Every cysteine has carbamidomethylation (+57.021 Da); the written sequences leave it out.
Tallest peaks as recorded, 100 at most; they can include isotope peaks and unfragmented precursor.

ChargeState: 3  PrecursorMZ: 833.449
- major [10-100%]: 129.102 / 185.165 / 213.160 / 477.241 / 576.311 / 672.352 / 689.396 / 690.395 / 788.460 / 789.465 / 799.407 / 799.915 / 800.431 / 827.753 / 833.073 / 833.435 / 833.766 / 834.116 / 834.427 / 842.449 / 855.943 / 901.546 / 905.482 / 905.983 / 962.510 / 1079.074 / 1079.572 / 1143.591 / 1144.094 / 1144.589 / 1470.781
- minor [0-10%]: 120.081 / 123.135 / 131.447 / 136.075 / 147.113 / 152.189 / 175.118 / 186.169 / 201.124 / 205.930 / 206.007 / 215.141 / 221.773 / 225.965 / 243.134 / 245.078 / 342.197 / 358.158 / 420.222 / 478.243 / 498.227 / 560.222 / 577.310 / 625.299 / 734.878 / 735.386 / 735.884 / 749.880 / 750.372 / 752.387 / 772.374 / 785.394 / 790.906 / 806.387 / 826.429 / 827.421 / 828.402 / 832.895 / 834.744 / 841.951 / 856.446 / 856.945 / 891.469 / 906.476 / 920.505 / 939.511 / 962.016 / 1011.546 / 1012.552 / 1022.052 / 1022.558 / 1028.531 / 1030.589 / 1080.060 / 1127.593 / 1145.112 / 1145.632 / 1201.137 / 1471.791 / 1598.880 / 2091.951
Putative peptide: VLEDSDLKKPDIDEIVLVGGSTR, 99%
Formula: C108H184N28O39; Intensity explained: 56%; Backbone bonds with an ion: 15 of 22; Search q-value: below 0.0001
Peaks accounted for:
ion	m/z
y1+	175.118
y4+	420.222
y5+	477.241
y6+	576.311
y7+	689.396
y8+	788.460
y9+	901.546
y10+	1030.589
y11+	1145.632
y14+	1470.781
y14++	735.884
y15+	1598.880
y20++	1079.074
y21++	1143.591
y22+++	800.431
b2+	213.160
b3+	342.197
b7+	772.374
b13++	734.878
b14++	799.407
b15++	855.943
b16++	905.482
b17++	962.016
b18++	1011.546
y11-H2O+	1127.593
a2+	185.165
internal LE-CO	215.141
internal LE	243.134
internal ED	245.078
internal LED	358.158
a2+ M+1	186.169
y5+ M+1	478.243
y6+ M+1	577.310
y7+ M+1	690.395
b13++ M+1	735.386
y8+ M+1	789.465
b14++ M+1	799.915
b15++ M+1	856.446
b15++ M+2	856.945
b16++ M+1	905.983
b17++ M+1	962.510
y20++ M+1	1079.572
y21++ M+1	1144.094
y21++ M+2	1144.589
y14+ M+1	1471.791

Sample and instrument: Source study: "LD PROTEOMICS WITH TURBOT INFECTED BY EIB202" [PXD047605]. Sample species: Scophthalmus maximus. The sample: material: liver lipid droplets; time: 48 hours post-injection; treatment: PBS injection (control). Enzyme: trypsin. The spectra come from Q Exactive HF, and fragmentation was by HCD.